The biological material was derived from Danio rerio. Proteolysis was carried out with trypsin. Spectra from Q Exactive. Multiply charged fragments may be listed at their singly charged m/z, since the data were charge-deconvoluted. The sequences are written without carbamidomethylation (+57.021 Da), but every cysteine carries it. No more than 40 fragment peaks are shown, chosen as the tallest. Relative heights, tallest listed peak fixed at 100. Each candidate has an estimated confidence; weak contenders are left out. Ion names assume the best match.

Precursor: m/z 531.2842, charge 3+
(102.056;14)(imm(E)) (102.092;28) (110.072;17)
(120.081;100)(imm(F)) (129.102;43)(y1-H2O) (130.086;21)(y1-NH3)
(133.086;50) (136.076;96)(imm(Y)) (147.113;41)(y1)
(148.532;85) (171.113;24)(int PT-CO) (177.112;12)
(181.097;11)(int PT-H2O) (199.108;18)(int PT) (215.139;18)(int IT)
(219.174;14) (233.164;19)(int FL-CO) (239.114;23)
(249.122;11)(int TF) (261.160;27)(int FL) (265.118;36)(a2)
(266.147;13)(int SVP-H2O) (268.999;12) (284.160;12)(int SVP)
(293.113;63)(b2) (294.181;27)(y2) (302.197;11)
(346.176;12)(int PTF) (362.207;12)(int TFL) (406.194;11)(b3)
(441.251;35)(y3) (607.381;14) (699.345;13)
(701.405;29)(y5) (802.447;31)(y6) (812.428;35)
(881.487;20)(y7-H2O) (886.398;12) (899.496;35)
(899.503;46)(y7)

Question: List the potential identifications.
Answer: YEITSVPTFLFFK, confident, 99%

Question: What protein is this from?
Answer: Glutaredoxin 3 (glrx3, Q5XJ54), residues 71 to 83.

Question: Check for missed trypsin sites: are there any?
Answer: No site was missed.